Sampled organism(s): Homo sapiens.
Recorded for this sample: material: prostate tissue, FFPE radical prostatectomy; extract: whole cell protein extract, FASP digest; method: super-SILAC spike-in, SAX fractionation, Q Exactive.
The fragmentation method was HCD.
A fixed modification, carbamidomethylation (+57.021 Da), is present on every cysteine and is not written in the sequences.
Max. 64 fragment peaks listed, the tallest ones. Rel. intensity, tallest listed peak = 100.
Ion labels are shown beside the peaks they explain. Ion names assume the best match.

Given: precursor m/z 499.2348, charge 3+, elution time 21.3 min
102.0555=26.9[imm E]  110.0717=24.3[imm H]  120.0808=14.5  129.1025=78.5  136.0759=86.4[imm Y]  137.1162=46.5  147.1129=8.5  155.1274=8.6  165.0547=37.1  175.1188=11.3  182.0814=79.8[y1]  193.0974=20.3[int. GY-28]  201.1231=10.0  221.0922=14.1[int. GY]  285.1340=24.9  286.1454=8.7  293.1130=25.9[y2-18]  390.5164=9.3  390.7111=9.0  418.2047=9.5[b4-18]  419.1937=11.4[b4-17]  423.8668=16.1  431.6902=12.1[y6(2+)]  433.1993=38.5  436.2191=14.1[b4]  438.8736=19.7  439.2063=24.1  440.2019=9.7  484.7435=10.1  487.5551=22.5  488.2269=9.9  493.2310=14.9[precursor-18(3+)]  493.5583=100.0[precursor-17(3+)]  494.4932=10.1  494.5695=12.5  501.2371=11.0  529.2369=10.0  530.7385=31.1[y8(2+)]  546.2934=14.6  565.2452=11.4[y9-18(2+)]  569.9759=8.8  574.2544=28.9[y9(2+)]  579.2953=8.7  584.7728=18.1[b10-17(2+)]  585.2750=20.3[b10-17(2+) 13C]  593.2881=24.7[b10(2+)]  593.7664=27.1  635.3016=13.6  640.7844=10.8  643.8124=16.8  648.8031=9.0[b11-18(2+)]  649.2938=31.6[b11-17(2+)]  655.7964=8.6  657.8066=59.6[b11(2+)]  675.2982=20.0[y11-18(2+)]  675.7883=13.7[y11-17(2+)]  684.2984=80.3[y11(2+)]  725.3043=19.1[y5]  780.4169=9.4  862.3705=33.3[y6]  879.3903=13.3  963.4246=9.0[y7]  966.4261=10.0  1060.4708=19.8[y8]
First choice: KGYSPTHREEEY 0.99
Monoisotopic mass: 1494.6739 Da
Intensity explained: 59%
Bond coverage: 8 of 11
Source protein: Filaggrin (FLG, P20930)
Residues: 162-173
Taxon: Homo sapiens
Measured neutral mass: 1494.683 Da
Order taken from the database: G2-Y3, R8-E10